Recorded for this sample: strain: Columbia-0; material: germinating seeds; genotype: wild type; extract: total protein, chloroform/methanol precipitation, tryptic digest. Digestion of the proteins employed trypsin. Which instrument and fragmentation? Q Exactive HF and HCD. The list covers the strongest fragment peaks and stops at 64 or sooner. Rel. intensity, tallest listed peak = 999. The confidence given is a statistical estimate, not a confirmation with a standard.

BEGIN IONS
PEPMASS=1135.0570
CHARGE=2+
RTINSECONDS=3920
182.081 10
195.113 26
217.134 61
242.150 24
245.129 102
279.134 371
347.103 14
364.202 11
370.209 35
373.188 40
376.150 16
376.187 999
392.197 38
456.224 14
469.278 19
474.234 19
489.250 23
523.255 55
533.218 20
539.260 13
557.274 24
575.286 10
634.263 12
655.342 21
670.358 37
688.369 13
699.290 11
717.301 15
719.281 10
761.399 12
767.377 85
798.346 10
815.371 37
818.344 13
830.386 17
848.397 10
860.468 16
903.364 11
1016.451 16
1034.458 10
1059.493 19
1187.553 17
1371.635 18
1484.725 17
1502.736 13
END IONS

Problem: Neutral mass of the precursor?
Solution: 2268.099 Da, found by subtracting 1.00728 from the m/z and multiplying the difference by 2.

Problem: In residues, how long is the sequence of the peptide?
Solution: The peptide is 19 residues long.

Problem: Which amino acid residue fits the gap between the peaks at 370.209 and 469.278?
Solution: Taking the difference yields 99.069, in agreement with valine (V), residue mass 99.068.

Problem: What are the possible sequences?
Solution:
- IQQVGEC(cam)PFQTTIPFFPPY (firm, 99%)

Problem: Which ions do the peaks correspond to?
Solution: y3 376.19, y2 279.13, internal-PF 245.13, y6 767.38, internal-PF-CO 217.13, y4 523.26, internal-PFQ 373.19, internal-PFF 392.20, b7 815.37, b3 370.21, internal-PP 195.11, b2 242.15, internal-PFFP 489.25, b6 655.34, internal-C(cam)PFQ 533.22, internal-PFQT 474.23, b4 469.28, b9 1059.49, b12-H2O 1371.64, b13-H2O 1484.73, b10 1187.55, internal-GEC(cam) 347.10, b13 1502.74, internal-PFQTTI 688.37, internal-PFQTT 575.29, b7-NH3 798.35, y1 182.08

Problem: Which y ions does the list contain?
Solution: y1, y2, y3, y4 and y6.

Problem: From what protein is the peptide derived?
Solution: 2S seed storage protein 2 (AT2S2, P15458), residues 152 to 170; number of other genes with the same peptide: 2.

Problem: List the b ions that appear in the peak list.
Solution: b2, b3, b4, b6, b7, b9, b10 and b13.